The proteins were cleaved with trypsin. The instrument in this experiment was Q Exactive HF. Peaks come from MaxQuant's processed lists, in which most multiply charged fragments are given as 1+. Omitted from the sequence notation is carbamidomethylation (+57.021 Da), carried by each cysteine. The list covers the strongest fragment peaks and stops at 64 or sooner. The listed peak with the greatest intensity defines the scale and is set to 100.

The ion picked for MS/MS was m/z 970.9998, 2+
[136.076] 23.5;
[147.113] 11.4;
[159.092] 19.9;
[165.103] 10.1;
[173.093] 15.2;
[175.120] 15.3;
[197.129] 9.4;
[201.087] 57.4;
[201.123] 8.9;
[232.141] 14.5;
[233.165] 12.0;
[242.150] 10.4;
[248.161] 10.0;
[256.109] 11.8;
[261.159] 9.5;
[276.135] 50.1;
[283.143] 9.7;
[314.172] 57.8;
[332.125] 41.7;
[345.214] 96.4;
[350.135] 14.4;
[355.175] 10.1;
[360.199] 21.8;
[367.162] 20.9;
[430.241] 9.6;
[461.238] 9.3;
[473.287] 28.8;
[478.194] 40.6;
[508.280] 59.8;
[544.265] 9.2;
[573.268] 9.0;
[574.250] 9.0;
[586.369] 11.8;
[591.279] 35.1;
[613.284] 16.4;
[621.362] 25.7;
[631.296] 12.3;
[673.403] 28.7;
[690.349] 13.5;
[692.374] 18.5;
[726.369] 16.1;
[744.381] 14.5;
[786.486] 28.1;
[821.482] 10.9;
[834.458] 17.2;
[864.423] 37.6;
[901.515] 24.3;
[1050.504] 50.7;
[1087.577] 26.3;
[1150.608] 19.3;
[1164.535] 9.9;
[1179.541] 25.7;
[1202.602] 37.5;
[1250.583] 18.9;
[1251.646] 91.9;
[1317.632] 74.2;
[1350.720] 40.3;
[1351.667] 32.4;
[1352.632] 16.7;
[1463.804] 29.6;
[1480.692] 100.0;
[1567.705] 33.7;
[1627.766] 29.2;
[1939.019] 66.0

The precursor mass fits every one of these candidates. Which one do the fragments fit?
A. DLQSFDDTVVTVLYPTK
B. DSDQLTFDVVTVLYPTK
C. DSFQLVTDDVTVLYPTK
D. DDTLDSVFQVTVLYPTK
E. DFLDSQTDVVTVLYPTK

Choice C, DSFQLVTDDVTVLYPTK. The b and y ions that match come to 8 for A, 6 for B, 14 for C, 6 for D and 6 for E.

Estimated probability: 99%
Fragment annotation:
  345.214 y3
  1251.646 y11
  508.280 y4
  332.125 b3-H2O
  478.194 b4
  1350.720 y12
  591.279 b5
  1463.804 y13
  621.362 y5
  136.076 immonium Y
  1150.608 y10
  350.135 b3
  690.349 b6
  147.113 y1
  821.482 y7
  248.161 y2
  574.250 b5-NH3
  573.268 b5-H2O